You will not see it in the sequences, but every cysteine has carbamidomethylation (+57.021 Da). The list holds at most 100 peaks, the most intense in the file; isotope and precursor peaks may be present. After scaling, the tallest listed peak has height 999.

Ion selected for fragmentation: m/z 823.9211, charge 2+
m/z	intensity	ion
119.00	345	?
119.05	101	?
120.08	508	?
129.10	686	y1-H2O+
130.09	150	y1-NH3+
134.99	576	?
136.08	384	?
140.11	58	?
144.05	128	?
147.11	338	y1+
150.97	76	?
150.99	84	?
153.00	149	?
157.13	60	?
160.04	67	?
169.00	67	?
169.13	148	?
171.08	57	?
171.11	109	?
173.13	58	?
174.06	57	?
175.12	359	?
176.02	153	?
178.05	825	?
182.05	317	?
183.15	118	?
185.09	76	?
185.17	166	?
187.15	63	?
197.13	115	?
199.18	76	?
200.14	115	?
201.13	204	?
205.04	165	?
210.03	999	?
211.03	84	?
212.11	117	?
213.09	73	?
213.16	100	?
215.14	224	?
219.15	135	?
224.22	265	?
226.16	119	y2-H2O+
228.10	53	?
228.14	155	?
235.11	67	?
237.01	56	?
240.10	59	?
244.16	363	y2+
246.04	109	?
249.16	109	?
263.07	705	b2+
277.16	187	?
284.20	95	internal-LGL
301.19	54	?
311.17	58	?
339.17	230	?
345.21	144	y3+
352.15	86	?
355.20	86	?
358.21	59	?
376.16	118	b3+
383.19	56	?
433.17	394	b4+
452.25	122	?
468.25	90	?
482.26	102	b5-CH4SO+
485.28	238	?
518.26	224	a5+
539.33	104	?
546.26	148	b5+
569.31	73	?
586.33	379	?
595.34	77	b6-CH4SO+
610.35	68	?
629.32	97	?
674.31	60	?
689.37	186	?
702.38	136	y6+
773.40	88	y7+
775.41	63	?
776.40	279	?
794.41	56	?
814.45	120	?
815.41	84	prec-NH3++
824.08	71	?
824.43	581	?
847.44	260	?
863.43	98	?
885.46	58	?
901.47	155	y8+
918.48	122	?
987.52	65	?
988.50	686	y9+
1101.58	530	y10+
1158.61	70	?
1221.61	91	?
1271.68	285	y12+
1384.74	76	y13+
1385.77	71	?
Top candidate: DM[Oxidation]LGLLSQADELTPK, 99%
Mods: oxidation on M2; Molecular formula: C70H119N17O26S; Calculated monoisotopic mass: 1645.8233 Da; Precursor error: +2.6 ppm; Bonds covered: 11 of 14; Species: Saccharomyces cerevisiae; Residues whose order the peaks leave open: D1-M2, D10-L12

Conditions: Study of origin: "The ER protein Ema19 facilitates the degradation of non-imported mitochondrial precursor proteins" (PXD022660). The study's record names Chlamydomonas reinhardtii and Saccharomyces cerevisiae. The protein sample was treated with trypsin for digestion. Spectra were acquired on Q Exactive HF. The software merged each recognised isotope cluster into one peak at charge 1.